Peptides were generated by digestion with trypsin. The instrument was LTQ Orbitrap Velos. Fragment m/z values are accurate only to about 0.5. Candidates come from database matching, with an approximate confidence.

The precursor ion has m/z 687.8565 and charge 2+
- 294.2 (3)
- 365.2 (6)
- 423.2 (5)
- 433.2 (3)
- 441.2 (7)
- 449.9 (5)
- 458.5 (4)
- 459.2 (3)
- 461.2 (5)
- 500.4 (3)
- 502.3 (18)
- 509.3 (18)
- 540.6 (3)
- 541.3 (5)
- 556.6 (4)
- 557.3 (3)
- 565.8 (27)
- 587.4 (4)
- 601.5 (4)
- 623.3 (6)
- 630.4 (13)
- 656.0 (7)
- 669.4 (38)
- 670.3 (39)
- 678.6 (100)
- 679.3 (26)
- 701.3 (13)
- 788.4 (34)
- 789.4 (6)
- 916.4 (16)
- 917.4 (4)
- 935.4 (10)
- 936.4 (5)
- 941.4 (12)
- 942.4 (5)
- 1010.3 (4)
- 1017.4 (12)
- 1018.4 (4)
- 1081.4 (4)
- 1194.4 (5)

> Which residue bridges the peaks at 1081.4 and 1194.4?
The observed gap, 113.0, agrees with the residue mass of leucine or isoleucine (L/I), 113.1.

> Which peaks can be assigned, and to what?
ion	m/z
y2	294.2
y3	365.2
b4-H2O	441.2
b4	459.2
y4	502.3
y9++	509.3
y10++	565.8
y11++	623.3
y5	630.4
precursor-H2O++	678.6
y6	701.3
y7	788.4
y7 13C	789.4
y8	916.4
y8 13C	917.4
b9	1010.3
y9	1017.4
y9 13C	1018.4
b10	1081.4
b11	1194.4

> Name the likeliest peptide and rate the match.
1. EDITQSAQHALR[+6.0201] - 99%

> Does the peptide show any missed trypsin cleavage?
Missed cleavages: none.